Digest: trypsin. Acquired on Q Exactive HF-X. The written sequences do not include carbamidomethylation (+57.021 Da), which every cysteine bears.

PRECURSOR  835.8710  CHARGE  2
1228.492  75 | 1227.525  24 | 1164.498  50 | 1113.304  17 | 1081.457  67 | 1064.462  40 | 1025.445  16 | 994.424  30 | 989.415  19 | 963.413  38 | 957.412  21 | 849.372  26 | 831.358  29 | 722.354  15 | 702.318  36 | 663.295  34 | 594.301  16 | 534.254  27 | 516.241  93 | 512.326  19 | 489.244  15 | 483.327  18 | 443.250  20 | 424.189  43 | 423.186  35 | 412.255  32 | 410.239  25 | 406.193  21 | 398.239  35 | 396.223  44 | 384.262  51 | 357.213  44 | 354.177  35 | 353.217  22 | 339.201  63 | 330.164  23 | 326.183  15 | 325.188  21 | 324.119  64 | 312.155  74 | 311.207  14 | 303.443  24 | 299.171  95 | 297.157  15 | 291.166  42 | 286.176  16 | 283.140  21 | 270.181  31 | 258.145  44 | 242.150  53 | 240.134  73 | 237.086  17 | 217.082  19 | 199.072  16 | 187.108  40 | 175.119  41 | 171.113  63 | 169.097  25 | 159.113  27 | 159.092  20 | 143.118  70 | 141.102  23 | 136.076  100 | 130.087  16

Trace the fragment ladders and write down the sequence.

Taking the precursor at m/z 835.8710 with its charge of 2+, we get a neutral mass of 1669.727 Da.

y ladder, read from the C-terminal end, beginning with water plus a proton (19.018):
y1 175.119: +156.101 = R
y? 516.241: +341.122 = a stretch of undetermined residues
y? 702.318: +186.077 = W
y? 831.358: +129.040 = E
y? 994.424: +163.066 = Y
y? 1081.457: +87.033 = S
y? 1228.492: +147.035 = M(+15.99)
Last y ion to whole peptide (MH+): 442.24 = a stretch of undetermined residues

b ions read from the N-terminal end; the starting point is a proton (1.007):
b2 217.082: +216.075 = a gap that fits D + T, or E + S (order open)
b3 330.164: +113.082 = L/I
b4 443.250: +113.086 = L/I

These steps get as far as [216.075]LLM[Oxidation]SYEW[341.122]R, leaving the gaps open. Leu and Ile weigh the same, so both are written L.

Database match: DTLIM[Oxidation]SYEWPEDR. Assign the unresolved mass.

The gap of 216.075 is DT, calculated 216.075.
The gap of 341.122 is PED, calculated 341.122.
Its calculated mass is 1669.729 Da, and the precursor gives 1669.727.

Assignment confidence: 99%
What each peak is:
imm. Y: 136.08
imm. W: 159.09
y1: 175.12
b2-H2O: 199.07
b2: 217.08
b3-H2O: 312.16
b3: 330.16
b4: 443.25
y4: 516.24
y5: 702.32
y6: 831.36
y7: 994.42
y8: 1081.46
y9-CH4SO: 1164.50
y9: 1228.49
Probable co-eluting peptide: GISVVAPAGGAYSM[Oxidation]YTNWEQDGSK, 3+, precursor 835.39. Ions: b2 171.11, b3 258.15, y3 291.17, b4 357.21, y4 406.19, y5 534.25, y6 663.30, y7 849.37, y8 963.41, y9 1064.46, y10 1227.53